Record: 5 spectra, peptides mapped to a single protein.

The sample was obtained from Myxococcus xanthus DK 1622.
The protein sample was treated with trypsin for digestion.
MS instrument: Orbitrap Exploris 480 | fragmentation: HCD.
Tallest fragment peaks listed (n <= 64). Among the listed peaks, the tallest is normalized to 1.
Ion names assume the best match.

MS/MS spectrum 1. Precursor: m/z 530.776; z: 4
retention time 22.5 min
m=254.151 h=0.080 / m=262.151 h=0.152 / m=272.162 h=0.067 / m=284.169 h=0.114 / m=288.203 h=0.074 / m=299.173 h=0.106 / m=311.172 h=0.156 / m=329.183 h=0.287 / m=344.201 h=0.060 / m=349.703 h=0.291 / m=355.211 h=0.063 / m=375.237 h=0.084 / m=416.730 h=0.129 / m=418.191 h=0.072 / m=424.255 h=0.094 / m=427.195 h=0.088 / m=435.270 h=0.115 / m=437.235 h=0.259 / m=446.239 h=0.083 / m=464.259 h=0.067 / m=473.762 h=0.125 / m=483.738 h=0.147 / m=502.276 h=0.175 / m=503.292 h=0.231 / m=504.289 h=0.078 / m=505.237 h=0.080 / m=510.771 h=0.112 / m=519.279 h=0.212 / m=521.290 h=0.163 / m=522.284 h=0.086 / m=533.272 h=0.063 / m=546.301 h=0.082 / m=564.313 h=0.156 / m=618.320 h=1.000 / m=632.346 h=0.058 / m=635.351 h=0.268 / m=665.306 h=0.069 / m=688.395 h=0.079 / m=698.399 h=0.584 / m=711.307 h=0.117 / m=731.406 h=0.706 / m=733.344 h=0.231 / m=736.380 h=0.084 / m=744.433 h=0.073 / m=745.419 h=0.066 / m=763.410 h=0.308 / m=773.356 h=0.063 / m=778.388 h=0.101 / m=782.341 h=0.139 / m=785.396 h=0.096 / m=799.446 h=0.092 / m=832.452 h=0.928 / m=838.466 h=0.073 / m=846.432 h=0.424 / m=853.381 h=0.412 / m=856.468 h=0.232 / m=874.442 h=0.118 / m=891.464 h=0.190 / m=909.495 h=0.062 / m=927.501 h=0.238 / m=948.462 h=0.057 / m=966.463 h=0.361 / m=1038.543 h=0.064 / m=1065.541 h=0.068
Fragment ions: 284.17 -> y2 +HK, 355.21 -> y3 +A, 502.28 -> y4 +F, 698.40 -> y6 +PV, 349.70 -> y6^2, 799.45 -> y7 +T, 856.47 -> y8 +G, 927.50 -> y9 +A, 464.26 -> y9^2, 711.31 -> b7, 782.34 -> b8 +A, 853.38 -> b9 +A, 427.20 -> b9^2, 966.46 -> b10 +L, 483.74 -> b10^2, 1065.54 -> b11 +V, 533.27 -> b11^2, 838.47 -> y8-H2O, 909.50 -> y9-H2O, 1038.54 -> y10-NH3, 519.28 -> y10-H2O^2, 418.19 -> b9-H2O^2, 948.46 -> b10-H2O, 874.44 -> b18-H2O^2, 299.17 -> internal VQA
Best hit: STQDHAAAALVQAGTPVFAHK
Confidence in the match: 99%

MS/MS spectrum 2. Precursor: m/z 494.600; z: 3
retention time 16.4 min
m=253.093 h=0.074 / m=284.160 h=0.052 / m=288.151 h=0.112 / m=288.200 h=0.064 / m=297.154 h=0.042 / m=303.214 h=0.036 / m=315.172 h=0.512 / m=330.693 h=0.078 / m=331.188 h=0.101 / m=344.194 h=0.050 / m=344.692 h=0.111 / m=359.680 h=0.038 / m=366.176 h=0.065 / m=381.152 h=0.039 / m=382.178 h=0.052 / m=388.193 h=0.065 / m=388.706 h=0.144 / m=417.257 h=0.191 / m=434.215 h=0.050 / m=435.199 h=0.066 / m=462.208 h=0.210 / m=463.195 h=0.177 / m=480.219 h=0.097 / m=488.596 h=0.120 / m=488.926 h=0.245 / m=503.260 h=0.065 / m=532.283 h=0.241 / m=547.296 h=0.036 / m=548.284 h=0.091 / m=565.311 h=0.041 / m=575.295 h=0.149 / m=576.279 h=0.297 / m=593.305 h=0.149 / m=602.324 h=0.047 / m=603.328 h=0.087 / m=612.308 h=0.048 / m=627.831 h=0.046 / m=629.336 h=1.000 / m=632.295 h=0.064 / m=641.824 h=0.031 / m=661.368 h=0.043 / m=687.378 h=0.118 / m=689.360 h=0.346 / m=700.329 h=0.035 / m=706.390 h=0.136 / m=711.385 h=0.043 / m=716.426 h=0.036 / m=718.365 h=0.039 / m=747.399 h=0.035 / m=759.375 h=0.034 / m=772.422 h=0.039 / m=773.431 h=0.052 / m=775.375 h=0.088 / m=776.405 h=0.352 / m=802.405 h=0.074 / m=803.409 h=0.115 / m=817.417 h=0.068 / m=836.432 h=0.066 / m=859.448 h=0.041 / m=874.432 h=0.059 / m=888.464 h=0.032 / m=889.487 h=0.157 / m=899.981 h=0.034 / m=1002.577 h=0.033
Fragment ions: 303.21 -> y2 +KR, 417.26 -> y3 +N, 532.28 -> y4 +D, 629.34 -> y5 +P, 315.17 -> y5^2, 776.41 -> y6 +F, 388.71 -> y6^2, 889.49 -> y7 +I, 1002.58 -> y8 +I, 627.83 -> y10^2 +DH, 480.22 -> b4, 593.31 -> b5 +I, 297.15 -> b5^2, 706.39 -> b6 +I, 612.31 -> y5-NH3, 759.38 -> y6-NH3, 462.21 -> b4-H2O, 463.20 -> b4-NH3, 575.30 -> b5-H2O, 576.28 -> b5-NH3, 288.15 -> b5-H2O^2, 689.36 -> b6-NH3, 344.69 -> b6-H2O^2, 836.43 -> b7-NH3, 565.31 -> a5, 488.60 -> precursor-H2O^3, 488.93 -> precursor-NH3^3, 253.09 -> internal DH, 366.18 -> internal DHI
Best hit: QVDHIIFPDNKR
Confidence in the match: 99%

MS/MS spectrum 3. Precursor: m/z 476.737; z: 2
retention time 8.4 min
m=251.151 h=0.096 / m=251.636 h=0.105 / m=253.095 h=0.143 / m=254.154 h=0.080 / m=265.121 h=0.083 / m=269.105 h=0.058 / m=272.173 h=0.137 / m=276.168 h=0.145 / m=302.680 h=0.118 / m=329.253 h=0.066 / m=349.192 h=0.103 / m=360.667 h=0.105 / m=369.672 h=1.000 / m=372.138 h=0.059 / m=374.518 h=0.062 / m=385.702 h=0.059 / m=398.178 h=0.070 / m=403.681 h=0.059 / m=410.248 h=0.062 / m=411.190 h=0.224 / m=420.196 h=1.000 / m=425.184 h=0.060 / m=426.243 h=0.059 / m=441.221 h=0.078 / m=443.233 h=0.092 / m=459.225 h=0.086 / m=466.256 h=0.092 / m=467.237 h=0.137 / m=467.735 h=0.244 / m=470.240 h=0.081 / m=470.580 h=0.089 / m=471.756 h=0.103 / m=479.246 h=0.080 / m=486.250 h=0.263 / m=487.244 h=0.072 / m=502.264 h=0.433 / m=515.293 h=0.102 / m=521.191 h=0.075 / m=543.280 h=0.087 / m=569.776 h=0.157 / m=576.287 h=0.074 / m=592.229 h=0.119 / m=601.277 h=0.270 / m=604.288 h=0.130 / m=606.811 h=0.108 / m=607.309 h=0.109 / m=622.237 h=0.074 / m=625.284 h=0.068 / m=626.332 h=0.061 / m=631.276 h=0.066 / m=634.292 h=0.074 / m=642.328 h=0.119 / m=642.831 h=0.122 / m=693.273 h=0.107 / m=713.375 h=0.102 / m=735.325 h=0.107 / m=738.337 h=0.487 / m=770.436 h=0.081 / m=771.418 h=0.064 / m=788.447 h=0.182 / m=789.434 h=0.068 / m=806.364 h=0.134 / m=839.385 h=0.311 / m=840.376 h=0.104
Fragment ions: 349.19 -> y3 +MAK, 486.25 -> y4 +H, 601.28 -> y5 +D, 738.34 -> y6 +H, 369.67 -> y6^2, 839.39 -> y7 +T, 420.20 -> y7^2, 604.29 -> b5, 735.33 -> b6 +M, 806.36 -> b7 +A, 403.68 -> b7^2, 360.67 -> y6-H2O^2, 411.19 -> y7-H2O^2, 576.29 -> a5, 467.74 -> precursor-H2O^2, 253.10 -> internal HD, 269.11 -> internal HM, 521.19 -> internal HDHM
Best hit: ITHDHMAK
Confidence in the match: 99%

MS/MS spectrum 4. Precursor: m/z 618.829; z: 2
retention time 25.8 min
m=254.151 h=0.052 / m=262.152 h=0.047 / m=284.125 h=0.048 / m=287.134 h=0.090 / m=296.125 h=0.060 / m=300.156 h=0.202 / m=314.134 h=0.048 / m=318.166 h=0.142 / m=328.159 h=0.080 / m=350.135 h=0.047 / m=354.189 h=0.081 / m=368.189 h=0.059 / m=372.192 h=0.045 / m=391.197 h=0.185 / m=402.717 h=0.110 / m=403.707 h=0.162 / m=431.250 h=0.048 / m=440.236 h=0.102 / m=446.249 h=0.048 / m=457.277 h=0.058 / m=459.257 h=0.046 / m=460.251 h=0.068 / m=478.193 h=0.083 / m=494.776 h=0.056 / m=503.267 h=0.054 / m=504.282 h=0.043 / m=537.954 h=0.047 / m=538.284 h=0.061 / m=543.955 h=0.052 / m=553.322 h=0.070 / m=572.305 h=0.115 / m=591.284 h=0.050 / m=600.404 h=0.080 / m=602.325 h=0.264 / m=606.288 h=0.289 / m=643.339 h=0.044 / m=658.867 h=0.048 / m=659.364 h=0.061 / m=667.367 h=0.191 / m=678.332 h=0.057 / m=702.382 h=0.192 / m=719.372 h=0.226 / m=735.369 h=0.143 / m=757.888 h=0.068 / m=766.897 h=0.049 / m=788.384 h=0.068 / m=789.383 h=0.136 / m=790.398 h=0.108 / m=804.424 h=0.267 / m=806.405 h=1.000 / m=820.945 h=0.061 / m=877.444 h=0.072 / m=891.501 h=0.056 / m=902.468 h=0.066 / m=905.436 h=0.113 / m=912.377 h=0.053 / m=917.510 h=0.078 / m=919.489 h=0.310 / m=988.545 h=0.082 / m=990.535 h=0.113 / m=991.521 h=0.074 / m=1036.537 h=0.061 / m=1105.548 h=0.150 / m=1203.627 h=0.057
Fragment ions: 318.17 -> y3 +ADL, 431.25 -> y4 +I, 1036.54 -> y9, 457.28 -> b4, 572.31 -> b5 +D, 735.37 -> b6 +Y, 368.19 -> b6^2, 806.41 -> b7 +A, 403.71 -> b7^2, 919.49 -> b8 +I, 460.25 -> b8^2, 990.54 -> b9 +A, 1105.55 -> b10 +D, 300.16 -> y3-H2O, 788.38 -> b7-H2O, 789.38 -> b7-NH3, 902.47 -> b8-NH3, 891.50 -> a8, 350.14 -> internal DYA, 478.19 -> internal QDYA
Best hit: SLKQDYAIADL
Confidence in the match: 99%

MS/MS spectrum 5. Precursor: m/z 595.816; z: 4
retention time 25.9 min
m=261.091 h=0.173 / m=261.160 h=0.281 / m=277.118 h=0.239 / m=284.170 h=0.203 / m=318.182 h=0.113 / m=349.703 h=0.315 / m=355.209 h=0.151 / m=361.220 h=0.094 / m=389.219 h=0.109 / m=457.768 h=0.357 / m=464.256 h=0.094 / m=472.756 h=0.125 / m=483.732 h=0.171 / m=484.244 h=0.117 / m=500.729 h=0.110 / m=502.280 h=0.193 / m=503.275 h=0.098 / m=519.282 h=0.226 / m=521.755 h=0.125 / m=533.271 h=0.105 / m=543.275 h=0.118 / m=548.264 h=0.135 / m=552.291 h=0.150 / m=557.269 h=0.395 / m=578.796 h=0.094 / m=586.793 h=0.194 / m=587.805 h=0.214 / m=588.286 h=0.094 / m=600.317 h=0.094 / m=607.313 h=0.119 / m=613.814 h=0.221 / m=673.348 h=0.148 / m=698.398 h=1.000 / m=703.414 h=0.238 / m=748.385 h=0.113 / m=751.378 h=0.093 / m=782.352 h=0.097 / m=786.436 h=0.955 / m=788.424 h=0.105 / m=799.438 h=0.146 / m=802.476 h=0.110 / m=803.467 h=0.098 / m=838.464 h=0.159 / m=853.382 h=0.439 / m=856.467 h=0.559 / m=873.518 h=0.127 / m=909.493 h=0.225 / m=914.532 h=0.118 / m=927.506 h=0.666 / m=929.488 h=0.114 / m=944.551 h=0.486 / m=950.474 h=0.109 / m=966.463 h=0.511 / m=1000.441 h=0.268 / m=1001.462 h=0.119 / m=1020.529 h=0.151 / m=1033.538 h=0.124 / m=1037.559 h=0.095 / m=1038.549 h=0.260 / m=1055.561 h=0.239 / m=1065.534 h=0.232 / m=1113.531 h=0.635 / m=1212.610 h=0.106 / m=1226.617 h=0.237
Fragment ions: 284.17 -> y2 +HK, 355.21 -> y3 +A, 502.28 -> y4 +F, 698.40 -> y6 +PV, 349.70 -> y6^2, 799.44 -> y7 +T, 856.47 -> y8 +G, 927.51 -> y9 +A, 464.26 -> y9^2, 1055.56 -> y10 +Q, 261.16 -> b2 +IF, 521.76 -> b10^2, 1113.53 -> b11 +A, 557.27 -> b11^2, 1226.62 -> b12 +L, 613.81 -> b12^2, 838.46 -> y8-H2O, 909.49 -> y9-H2O, 1037.56 -> y10-H2O, 519.28 -> y10-H2O^2, 548.26 -> b11-H2O^2, 318.18 -> internal VFA, 552.29 -> internal PVFAH
Best hit: IFSTQDHAAAALVQAGTPVFAHK
Confidence in the match: 99%

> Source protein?
Adenosylhomocysteinase (ahcY, Q1CY84).

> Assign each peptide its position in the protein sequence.
SLKQDYAIADL (7-17), IFSTQDHAAAALVQAGTPVFAHK (86-108), STQDHAAAALVQAGTPVFAHK (88-108), ITHDHMAK (327-334), QVDHIIFPDNKR (367-378).

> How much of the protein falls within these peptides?
11%, that is 54 of 476 residues.